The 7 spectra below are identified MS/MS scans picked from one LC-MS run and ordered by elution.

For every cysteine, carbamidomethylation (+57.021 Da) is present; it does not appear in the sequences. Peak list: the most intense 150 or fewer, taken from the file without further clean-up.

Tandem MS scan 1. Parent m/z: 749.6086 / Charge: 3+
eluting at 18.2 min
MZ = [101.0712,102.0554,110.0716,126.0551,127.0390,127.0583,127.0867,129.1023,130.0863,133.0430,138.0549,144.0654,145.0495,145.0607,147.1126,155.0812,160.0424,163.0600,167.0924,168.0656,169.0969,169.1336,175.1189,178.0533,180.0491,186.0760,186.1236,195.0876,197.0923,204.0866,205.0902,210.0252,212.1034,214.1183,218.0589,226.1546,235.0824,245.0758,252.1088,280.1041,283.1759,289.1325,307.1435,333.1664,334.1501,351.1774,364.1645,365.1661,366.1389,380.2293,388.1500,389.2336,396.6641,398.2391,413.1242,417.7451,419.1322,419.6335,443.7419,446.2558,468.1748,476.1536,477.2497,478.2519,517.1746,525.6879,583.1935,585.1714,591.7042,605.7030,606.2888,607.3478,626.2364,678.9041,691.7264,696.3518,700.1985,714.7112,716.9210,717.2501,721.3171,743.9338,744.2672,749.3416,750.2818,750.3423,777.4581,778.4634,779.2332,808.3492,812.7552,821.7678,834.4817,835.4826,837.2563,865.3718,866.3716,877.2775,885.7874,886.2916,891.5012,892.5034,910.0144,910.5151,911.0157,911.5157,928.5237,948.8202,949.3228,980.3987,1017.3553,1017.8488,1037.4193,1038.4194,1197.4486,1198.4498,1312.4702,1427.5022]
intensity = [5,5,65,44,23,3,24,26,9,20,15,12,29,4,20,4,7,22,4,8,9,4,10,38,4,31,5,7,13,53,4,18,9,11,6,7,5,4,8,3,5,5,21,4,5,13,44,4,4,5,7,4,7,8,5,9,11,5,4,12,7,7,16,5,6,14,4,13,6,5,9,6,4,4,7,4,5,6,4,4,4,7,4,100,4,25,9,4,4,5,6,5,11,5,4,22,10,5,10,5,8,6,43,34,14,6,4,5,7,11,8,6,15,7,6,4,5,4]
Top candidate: VNHCDGHDDCGDGSDEIGCK
Certainty: 99%
Other candidates: none in contention
Precursor error: -0.9 ppm | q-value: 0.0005
Fragment annotation: 102.0554 -> imm(E) | 110.0716 -> imm(H) | 129.1023 -> y1-H2O | 130.0863 -> y1-NH3 | 133.0430 -> imm(C(cam)) | 147.1126 -> y1 | 186.1236 -> a2 | 197.0923 -> b2-NH3 | 214.1183 -> b2 | 289.1325 -> y2-H2O | 307.1435 -> y2 | 333.1664 -> b3-H2O | 334.1501 -> b3-NH3 | 351.1774 -> b3 | 364.1645 -> y3 | 365.1661 -> y3 iso1 | 413.1242 -> int HCD | 468.1748 -> b8++ | 477.2497 -> y4 | 478.2519 -> y4 iso1 | 517.1746 -> b9-NH3++ | 525.6879 -> b9++ | 605.7030 -> b10++ | 606.2888 -> y5 | 626.2364 -> b5 | 691.7264 -> b12++ | 721.3171 -> y6 | 743.9338 -> precursor-NH3+++ | 744.2672 -> precursor-NH3+++ iso1 | 808.3492 -> y7 | 812.7552 -> b15-NH3++ | 865.3718 -> y8 | 866.3716 -> y8 iso1 | 877.2775 -> b16-NH3++ | 885.7874 -> b16++ | 886.2916 -> b16++ iso1 | 948.8202 -> y17++ | 949.3228 -> y17++ iso1 | 980.3987 -> y9 | 1017.3553 -> y18++ | 1017.8488 -> y18++ iso1 | 1037.4193 -> y10 | 1038.4194 -> y10 iso1 | 1197.4486 -> y11 | 1198.4498 -> y11 iso1 | 1312.4702 -> y12 | 1427.5022 -> y13

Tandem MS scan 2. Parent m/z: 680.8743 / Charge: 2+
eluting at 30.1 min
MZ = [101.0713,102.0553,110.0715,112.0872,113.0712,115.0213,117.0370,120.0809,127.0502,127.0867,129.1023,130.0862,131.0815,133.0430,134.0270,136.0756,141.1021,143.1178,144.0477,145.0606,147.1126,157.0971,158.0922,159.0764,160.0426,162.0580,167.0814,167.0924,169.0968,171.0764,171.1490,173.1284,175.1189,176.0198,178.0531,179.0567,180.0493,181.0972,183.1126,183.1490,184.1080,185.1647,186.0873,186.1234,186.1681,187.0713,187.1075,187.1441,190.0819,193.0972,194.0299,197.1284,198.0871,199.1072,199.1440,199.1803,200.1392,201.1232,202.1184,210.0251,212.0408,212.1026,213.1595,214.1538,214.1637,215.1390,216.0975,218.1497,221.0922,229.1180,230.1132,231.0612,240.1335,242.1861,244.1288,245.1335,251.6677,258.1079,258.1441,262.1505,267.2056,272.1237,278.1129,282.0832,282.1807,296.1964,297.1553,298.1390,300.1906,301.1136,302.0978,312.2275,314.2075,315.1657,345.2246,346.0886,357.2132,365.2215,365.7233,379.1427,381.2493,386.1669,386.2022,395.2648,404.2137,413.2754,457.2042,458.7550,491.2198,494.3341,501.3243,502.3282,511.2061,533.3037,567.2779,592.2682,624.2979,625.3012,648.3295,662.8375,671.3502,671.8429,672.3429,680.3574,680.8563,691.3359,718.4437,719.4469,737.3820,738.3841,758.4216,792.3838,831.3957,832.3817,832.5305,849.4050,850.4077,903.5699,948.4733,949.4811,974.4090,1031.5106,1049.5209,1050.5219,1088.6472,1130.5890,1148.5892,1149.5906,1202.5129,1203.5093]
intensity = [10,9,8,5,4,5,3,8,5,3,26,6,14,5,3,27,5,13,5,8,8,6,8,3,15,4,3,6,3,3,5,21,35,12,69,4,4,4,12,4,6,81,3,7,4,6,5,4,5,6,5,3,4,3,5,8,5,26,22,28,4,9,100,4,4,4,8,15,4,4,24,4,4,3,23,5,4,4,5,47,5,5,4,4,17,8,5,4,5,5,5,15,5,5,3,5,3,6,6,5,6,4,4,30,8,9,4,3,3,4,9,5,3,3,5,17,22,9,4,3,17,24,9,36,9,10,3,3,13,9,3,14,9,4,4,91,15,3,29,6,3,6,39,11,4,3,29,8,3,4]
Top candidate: IVVTVGTVTNDSR
Certainty: 99%
Other candidates: none in contention
Precursor error: -1.3 ppm | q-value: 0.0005
Fragment annotation: 112.0872 -> imm(R-NH3) | 129.1023 -> int VG-CO | 131.0815 -> int GT-CO | 157.0971 -> int VG | 158.0922 -> y1-NH3 | 159.0764 -> int GT | 171.1490 -> int VV-CO | 173.1284 -> int VT-CO | 175.1189 -> y1 | 183.1126 -> int VT-H2O | 185.1647 -> a2 | 186.1681 -> a2 iso1 | 198.0871 -> int TN-H2O | 199.1440 -> int VV | 201.1232 -> int VT | 213.1595 -> b2 | 214.1637 -> b2 iso1 | 216.0975 -> int TN | 240.1335 -> int TVG-H2O | 258.1441 -> int TVG | 262.1505 -> y2 | 282.1807 -> int VVT-H2O | 297.1553 -> int VTN-H2O | 300.1906 -> int VVT | 312.2275 -> b3 | 315.1657 -> int VTN | 357.2132 -> int VTVG | 395.2648 -> b4-H2O | 413.2754 -> b4 | 491.2198 -> y4 | 494.3341 -> b5-H2O | 592.2682 -> y5 | 691.3359 -> y6 | 792.3838 -> y7 | 831.3957 -> y8-H2O | 832.3817 -> y8-NH3 | 849.4050 -> y8 | 850.4077 -> y8 iso1 | 948.4733 -> y9 | 949.4811 -> y9 iso1 | 1031.5106 -> y10-H2O | 1049.5209 -> y10 | 1050.5219 -> y10 iso1 | 1130.5890 -> y11-H2O | 1148.5892 -> y11 | 1149.5906 -> y11 iso1

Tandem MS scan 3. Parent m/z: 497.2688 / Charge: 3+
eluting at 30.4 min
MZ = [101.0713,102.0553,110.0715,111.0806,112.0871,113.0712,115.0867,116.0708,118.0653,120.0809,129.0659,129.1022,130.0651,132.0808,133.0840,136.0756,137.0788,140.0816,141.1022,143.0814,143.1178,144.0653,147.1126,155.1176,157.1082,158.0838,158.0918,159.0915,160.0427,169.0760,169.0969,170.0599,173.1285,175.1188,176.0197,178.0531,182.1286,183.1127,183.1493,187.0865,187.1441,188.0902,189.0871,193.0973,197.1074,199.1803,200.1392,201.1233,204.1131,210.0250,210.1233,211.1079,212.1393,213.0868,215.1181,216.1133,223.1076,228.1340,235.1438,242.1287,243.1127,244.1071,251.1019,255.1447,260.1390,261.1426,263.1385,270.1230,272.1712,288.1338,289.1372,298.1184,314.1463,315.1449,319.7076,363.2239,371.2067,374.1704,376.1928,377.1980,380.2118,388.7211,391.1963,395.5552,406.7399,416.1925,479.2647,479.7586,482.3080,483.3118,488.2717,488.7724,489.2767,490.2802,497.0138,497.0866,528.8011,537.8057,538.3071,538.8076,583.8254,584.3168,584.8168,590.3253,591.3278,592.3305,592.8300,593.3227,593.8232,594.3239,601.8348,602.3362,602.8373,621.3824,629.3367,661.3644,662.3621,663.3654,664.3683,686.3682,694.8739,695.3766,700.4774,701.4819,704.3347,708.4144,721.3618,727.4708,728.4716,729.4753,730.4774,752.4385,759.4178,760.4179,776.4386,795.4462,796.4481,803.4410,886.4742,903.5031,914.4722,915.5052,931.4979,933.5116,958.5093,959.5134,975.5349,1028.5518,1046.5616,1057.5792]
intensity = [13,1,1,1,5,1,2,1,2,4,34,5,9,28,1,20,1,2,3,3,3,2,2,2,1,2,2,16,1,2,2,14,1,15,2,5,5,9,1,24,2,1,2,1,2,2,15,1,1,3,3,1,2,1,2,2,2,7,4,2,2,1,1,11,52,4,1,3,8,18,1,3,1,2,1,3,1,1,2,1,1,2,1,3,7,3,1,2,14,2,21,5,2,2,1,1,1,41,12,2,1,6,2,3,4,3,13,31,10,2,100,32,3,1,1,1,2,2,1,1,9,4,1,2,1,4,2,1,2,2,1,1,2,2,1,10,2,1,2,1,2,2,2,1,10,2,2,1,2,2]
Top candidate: TWQVYSSRPIPR
Certainty: 99%
Other candidates: none in contention
Precursor error: +0.6 ppm | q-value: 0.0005 | From protein: VWFA domain-containing protein (BOX15_Mlig022224g1, A0A267GJ37) | Protein's organism: Macrostomum lignano
Fragment annotation: 101.0713 -> imm(Q) | 112.0871 -> imm(R-NH3) | 136.0756 -> imm(Y) | 137.0788 -> imm(Y) iso1 | 157.1082 -> y1-H2O | 158.0918 -> y1-NH3 | 159.0915 -> imm(W) | 175.1188 -> y1 | 200.1392 -> int QV-CO | 223.1076 -> int YS-CO | 228.1340 -> int QV | 235.1438 -> int VY-CO | 251.1019 -> int YS | 255.1447 -> y2-NH3 | 260.1390 -> a2 | 261.1426 -> a2 iso1 | 263.1385 -> int VY | 270.1230 -> b2-H2O | 272.1712 -> y2 | 288.1338 -> b2 | 289.1372 -> b2 iso1 | 315.1449 -> int WQ | 319.7076 -> y5++ | 363.2239 -> y6++ | 391.1963 -> int QVY | 406.7399 -> y7++ | 416.1925 -> b3 | 479.2647 -> y8-H2O++ | 479.7586 -> y8-NH3++ | 482.3080 -> y4 | 483.3118 -> y4 iso1 | 488.2717 -> y8++ | 488.7724 -> y8++ iso1 | 489.2767 -> y8++ iso2 | 528.8011 -> y9-H2O++ | 537.8057 -> y9++ | 538.3071 -> y9++ iso1 | 538.8076 -> y9++ iso2 | 592.8300 -> y10-H2O++ | 593.3227 -> y10-NH3++ | 593.8232 -> y10-NH3++ iso1 | 594.3239 -> y10-NH3++ iso2 | 601.8348 -> y10++ | 602.3362 -> y10++ iso1 | 602.8373 -> y10++ iso2 | 621.3824 -> y5-NH3 | 694.8739 -> y11++ | 695.3766 -> y11++ iso1 | 708.4144 -> y6-NH3 | 795.4462 -> y7-NH3 | 796.4481 -> y7-NH3 iso1 | 958.5093 -> y8-NH3 | 959.5134 -> y8-NH3 iso1 | 975.5349 -> y8 | 1057.5792 -> y9-NH3

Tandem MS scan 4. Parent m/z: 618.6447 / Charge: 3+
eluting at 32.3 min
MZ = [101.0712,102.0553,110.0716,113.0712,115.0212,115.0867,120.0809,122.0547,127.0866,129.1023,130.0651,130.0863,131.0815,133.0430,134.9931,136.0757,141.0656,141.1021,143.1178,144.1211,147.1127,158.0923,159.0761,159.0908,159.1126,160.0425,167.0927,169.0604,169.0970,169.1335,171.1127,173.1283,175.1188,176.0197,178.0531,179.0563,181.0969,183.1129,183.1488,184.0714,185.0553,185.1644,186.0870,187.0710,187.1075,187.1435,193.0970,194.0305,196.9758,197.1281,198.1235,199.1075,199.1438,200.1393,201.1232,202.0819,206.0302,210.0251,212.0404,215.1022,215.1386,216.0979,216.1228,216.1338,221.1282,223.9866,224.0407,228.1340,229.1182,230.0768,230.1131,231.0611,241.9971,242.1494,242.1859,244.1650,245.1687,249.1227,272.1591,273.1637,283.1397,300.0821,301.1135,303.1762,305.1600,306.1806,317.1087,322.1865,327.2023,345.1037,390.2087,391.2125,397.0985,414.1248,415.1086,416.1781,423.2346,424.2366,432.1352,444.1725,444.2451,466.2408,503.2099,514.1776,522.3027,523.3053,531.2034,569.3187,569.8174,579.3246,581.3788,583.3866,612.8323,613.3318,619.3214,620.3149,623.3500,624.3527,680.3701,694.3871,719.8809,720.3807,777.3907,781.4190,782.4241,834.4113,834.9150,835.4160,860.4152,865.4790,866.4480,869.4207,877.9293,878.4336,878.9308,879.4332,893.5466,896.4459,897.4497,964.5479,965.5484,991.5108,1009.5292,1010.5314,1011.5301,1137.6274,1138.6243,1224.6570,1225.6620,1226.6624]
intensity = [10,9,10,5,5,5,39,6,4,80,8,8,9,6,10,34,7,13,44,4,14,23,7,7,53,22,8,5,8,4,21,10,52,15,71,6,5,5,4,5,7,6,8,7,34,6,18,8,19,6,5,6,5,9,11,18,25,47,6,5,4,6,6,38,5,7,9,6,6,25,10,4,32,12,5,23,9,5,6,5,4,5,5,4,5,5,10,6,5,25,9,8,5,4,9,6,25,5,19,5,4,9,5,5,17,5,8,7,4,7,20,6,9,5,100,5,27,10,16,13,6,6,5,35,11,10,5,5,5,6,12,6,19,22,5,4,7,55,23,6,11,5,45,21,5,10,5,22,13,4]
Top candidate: VSNDDVSKIDSATVTFR
Certainty: 99%
Other candidates: none in contention
Precursor error: -2.4 ppm | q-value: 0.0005
Fragment annotation: 120.0809 -> imm(F) | 158.0923 -> y1-NH3 | 159.1126 -> a2 | 169.0970 -> b2-H2O | 175.1188 -> y1 | 187.1075 -> b2 | 272.1591 -> int ATV | 283.1397 -> b3-H2O | 303.1762 -> y5-H2O++ | 305.1600 -> y2-NH3 | 317.1087 -> int SND | 322.1865 -> y2 | 345.1037 -> int NDD | 416.1781 -> b4 | 423.2346 -> y3 | 424.2366 -> y3 iso1 | 432.1352 -> int SNDD | 444.1725 -> int NDDV | 444.2451 -> int SKID | 503.2099 -> a5 | 514.1776 -> b5-NH3 | 522.3027 -> y4 | 523.3053 -> y4 iso1 | 531.2034 -> b5 | 569.3187 -> y10++ | 569.8174 -> y10++ iso1 | 612.8323 -> y11++ | 613.3318 -> y11++ iso1 | 623.3500 -> y5 | 624.3527 -> y5 iso1 | 694.3871 -> y6 | 719.8809 -> y13++ | 720.3807 -> y13++ iso1 | 777.3907 -> y14++ | 781.4190 -> y7 | 782.4241 -> y7 iso1 | 834.4113 -> y15++ | 834.9150 -> y15++ iso1 | 835.4160 -> y15++ iso2 | 869.4207 -> y16-NH3++ | 877.9293 -> y16++ | 878.4336 -> y16++ iso1 | 878.9308 -> y16++ iso2 | 879.4332 -> y16++ iso3 | 896.4459 -> y8 | 897.4497 -> y8 iso1 | 991.5108 -> y9-H2O | 1009.5292 -> y9 | 1010.5314 -> y9 iso1 | 1011.5301 -> y9 iso2 | 1137.6274 -> y10 | 1138.6243 -> y10 iso1 | 1224.6570 -> y11 | 1225.6620 -> y11 iso1 | 1226.6624 -> y11 iso2

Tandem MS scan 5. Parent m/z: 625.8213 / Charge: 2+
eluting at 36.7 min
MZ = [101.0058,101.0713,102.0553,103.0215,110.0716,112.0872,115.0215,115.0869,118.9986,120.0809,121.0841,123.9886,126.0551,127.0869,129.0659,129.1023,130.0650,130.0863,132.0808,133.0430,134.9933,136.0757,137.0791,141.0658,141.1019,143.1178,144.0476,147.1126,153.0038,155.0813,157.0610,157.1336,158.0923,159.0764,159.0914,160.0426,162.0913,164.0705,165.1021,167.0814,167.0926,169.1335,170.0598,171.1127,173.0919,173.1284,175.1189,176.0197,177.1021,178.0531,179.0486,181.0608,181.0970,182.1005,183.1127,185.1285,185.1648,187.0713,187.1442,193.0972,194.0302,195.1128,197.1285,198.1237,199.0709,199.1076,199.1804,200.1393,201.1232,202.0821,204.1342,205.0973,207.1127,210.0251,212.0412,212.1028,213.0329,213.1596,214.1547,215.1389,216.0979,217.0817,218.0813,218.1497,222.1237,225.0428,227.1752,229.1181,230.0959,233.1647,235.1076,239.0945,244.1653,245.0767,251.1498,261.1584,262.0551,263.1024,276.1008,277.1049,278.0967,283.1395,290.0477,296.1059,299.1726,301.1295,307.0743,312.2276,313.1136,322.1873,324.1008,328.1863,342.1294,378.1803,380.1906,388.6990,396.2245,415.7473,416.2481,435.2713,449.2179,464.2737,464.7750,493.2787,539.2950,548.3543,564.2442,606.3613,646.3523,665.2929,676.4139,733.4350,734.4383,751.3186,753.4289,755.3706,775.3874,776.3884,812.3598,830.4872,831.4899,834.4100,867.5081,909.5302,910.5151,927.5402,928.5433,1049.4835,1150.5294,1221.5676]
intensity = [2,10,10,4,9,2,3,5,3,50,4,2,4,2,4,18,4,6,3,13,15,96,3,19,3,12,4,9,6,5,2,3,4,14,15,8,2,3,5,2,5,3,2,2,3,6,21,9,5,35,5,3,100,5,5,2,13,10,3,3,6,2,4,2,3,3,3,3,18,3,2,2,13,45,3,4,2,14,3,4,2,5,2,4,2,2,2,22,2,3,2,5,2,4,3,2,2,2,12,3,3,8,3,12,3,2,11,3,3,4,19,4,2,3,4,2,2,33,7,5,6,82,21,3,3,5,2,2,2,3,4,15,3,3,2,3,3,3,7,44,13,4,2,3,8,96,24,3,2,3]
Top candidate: YCPPGQILFR
Certainty: 99%
Other candidates: none in contention
Precursor error: +0.2 ppm | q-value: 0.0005
Fragment annotation: 101.0713 -> imm(Q) | 112.0872 -> imm(R-NH3) | 120.0809 -> imm(F) | 121.0841 -> imm(F) iso1 | 127.0869 -> int PG-CO | 133.0430 -> imm(C(cam)) | 136.0757 -> imm(Y) | 137.0791 -> imm(Y) iso1 | 155.0813 -> int PG | 158.0923 -> y1-NH3 | 175.1189 -> y1 | 195.1128 -> int PP | 199.1804 -> int IL-CO | 227.1752 -> int IL | 233.1647 -> int LF-CO | 261.1584 -> int LF | 283.1395 -> int PGQ | 296.1059 -> a2 | 299.1726 -> int GQI | 322.1873 -> y2 | 324.1008 -> b2 | 380.1906 -> int PPGQ | 396.2245 -> int PGQI | 415.7473 -> y7++ | 416.2481 -> y7++ iso1 | 435.2713 -> y3 | 464.2737 -> y8++ | 464.7750 -> y8++ iso1 | 493.2787 -> int PPGQI | 548.3543 -> y4 | 606.3613 -> int PPGQIL | 676.4139 -> y5 | 733.4350 -> y6 | 734.4383 -> y6 iso1 | 830.4872 -> y7 | 831.4899 -> y7 iso1 | 910.5151 -> y8-NH3 | 927.5402 -> y8 | 928.5433 -> y8 iso1

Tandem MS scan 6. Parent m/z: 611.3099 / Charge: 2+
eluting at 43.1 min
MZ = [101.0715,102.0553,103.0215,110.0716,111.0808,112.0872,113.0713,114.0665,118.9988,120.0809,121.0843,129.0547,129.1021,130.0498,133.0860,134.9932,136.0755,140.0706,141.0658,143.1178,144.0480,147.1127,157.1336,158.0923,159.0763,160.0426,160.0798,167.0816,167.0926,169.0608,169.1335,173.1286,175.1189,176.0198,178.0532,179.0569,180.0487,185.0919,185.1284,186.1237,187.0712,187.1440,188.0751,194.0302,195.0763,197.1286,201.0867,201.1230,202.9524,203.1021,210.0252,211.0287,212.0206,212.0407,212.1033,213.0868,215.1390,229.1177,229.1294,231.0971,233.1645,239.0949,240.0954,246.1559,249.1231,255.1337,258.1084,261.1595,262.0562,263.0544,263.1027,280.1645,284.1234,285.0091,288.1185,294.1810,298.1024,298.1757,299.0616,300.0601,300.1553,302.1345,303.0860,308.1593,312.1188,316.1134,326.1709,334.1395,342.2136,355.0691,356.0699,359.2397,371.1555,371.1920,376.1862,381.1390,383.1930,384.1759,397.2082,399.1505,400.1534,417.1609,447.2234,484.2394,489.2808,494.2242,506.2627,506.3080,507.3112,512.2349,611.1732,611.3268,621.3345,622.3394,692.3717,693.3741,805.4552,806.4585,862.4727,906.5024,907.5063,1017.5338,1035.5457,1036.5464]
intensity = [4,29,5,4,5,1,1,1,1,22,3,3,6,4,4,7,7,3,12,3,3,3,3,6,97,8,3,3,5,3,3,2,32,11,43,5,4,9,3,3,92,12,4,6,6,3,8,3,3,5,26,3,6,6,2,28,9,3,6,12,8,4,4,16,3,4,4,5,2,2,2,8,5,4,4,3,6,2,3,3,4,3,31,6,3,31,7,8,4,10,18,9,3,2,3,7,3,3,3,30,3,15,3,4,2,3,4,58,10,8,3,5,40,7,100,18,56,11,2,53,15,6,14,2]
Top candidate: DAETLADFLAR
Certainty: 99%
Other candidates: none in contention
Precursor error: +1.3 ppm | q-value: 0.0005
Fragment annotation: 102.0553 -> imm(E) | 112.0872 -> imm(R-NH3) | 120.0809 -> imm(F) | 121.0843 -> imm(F) iso1 | 157.1336 -> int LA-CO | 158.0923 -> y1-NH3 | 159.0763 -> a2 | 160.0798 -> a2 iso1 | 169.0608 -> b2-H2O | 175.1189 -> y1 | 185.1284 -> int LA | 187.0712 -> b2 | 187.1440 -> int TL-CO | 188.0751 -> b2 iso1 | 197.1286 -> int TL-H2O | 201.0867 -> int AE | 203.1021 -> int ET-CO | 213.0868 -> int ET-H2O | 215.1390 -> int TL | 229.1294 -> y2-NH3 | 231.0971 -> int ET | 233.1645 -> int FL-CO | 246.1559 -> y2 | 261.1595 -> int FL | 263.1027 -> int DF | 284.1234 -> int AET-H2O | 288.1185 -> a3 | 298.1024 -> b3-H2O | 300.1553 -> int LAD | 302.1345 -> int AET | 316.1134 -> b3 | 334.1395 -> int ADF | 342.2136 -> y3-NH3 | 359.2397 -> y3 | 376.1862 -> int DFL | 399.1505 -> b4-H2O | 400.1534 -> b4-H2O iso1 | 417.1609 -> b4 | 447.2234 -> int LADF | 489.2808 -> y4-NH3 | 506.3080 -> y4 | 507.3112 -> y4 iso1 | 512.2349 -> b5-H2O | 621.3345 -> y5 | 622.3394 -> y5 iso1 | 692.3717 -> y6 | 693.3741 -> y6 iso1 | 805.4552 -> y7 | 806.4585 -> y7 iso1 | 906.5024 -> y8 | 907.5063 -> y8 iso1 | 1017.5338 -> y9-H2O | 1035.5457 -> y9 | 1036.5464 -> y9 iso1

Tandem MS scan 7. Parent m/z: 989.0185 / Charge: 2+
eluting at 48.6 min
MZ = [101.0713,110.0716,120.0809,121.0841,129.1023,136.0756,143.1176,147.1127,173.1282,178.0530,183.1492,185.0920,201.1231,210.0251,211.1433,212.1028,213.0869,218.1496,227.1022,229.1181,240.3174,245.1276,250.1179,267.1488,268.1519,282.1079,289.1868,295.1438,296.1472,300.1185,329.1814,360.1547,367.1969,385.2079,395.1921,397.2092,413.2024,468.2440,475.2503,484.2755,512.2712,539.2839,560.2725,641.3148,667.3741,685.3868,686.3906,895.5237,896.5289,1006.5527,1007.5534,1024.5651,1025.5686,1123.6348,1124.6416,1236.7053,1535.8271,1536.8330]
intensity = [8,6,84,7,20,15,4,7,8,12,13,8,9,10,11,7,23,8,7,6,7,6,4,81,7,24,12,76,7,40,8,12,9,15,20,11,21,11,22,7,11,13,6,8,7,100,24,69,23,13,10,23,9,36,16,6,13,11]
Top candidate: FFFPDSIVEPIPIGEAAK
Certainty: 99%
Other candidates: none in contention
Precursor error: -3.6 ppm | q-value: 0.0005
Fragment annotation: 120.0809 -> imm(F) | 121.0841 -> imm(F) iso1 | 129.1023 -> y1-H2O | 147.1127 -> y1 | 183.1492 -> int PI-CO | 185.0920 -> int PD-CO | 201.1231 -> y2-NH3 | 211.1433 -> int PI | 213.0869 -> int PD | 218.1496 -> y2 | 227.1022 -> int EP | 229.1181 -> int VE | 245.1276 -> int FP | 267.1488 -> a2 | 268.1519 -> a2 iso1 | 282.1079 -> int PDS-H2O | 289.1868 -> y3 | 295.1438 -> b2 | 296.1472 -> b2 iso1 | 300.1185 -> int PDS | 360.1547 -> int FPD | 397.2092 -> int PIGE | 413.2024 -> int PDSI | 468.2440 -> int PIGEA | 475.2503 -> y5 | 512.2712 -> int PDSIV | 539.2839 -> int PIGEAA | 641.3148 -> int PDSIVE | 667.3741 -> y7-H2O | 685.3868 -> y7 | 686.3906 -> y7 iso1 | 895.5237 -> y9 | 896.5289 -> y9 iso1 | 1006.5527 -> y10-H2O | 1007.5534 -> y10-H2O iso1 | 1024.5651 -> y10 | 1025.5686 -> y10 iso1 | 1123.6348 -> y11 | 1124.6416 -> y11 iso1 | 1535.8271 -> y15 | 1536.8330 -> y15 iso1

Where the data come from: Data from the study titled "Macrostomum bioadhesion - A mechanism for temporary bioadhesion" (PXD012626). Sample species: Macrostomum lignano. Recorded for this sample: strain: DV1; material: adhesive footprints. Proteolysis was carried out with trypsin. Acquired on Q Exactive with HCD.